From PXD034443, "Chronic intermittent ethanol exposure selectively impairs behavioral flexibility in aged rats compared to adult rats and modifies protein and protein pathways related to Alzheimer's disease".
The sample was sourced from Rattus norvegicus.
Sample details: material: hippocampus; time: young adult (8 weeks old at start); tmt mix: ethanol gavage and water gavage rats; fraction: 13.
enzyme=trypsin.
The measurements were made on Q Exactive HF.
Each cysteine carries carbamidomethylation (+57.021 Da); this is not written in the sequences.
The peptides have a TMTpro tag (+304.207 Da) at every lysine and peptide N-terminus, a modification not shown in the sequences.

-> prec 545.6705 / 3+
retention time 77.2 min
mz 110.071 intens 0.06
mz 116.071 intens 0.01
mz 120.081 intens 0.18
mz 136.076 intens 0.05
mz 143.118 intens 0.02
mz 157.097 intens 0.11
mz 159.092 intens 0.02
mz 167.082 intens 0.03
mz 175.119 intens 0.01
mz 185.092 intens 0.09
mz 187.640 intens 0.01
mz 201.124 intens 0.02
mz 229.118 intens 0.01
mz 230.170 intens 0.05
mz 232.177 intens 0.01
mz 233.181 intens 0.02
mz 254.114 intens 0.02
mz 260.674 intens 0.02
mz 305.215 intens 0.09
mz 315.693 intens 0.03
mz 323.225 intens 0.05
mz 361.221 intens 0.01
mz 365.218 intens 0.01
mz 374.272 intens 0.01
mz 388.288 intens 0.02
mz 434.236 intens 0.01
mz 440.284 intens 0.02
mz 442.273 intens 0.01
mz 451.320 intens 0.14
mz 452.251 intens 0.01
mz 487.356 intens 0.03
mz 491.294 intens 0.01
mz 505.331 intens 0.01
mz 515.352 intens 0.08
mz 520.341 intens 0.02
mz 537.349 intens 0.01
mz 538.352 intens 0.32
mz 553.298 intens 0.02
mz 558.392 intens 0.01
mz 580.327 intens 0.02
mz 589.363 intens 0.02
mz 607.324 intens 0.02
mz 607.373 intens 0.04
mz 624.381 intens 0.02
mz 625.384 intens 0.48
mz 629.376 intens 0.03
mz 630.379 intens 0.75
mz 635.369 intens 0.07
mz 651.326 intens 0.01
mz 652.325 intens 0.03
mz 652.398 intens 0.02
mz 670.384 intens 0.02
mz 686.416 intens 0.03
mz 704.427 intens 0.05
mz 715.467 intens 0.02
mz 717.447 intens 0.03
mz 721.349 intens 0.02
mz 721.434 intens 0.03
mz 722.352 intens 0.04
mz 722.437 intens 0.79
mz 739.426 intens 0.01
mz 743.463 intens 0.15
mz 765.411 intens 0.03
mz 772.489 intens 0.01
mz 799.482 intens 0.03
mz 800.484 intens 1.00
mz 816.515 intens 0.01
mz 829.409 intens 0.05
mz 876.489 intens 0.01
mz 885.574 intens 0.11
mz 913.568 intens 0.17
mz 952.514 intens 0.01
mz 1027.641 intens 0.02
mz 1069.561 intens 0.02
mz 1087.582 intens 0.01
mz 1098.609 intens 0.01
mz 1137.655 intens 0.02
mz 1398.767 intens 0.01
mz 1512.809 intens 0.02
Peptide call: PLDIGLPSSK
Probability: 99%
Also possible: none close
Mods: only the fixed ones
Matched intensity: 77%
Bond coverage: 8 of 9
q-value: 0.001
Protein: Glutamate receptor ionotropic, NMDA 2B (Grin2b, Q00960)
Protein's organism: Rattus norvegicus
Order taken from the database: P1-L2
Peak labels: 157.10 (PS-CO internal), 167.08 (PS-H2O internal), 185.09 (PS internal), 201.12 (LD-CO internal), 229.12 (LD internal), 260.67 (y2-H2O++), 305.22 (intact tag), 374.27 (a1), 451.32 (y1), 487.36 (a2), 515.35 (b2), 520.34 (y2-H2O), 538.35 (y2), 607.37 (y3-H2O), 625.38 (y3), 630.38 (b3), 704.43 (y4-H2O), 715.47 (a4), 722.44 (y4), 743.46 (b4), 772.49 (a5), 800.48 (b5), 885.57 (a6), 913.57 (b6)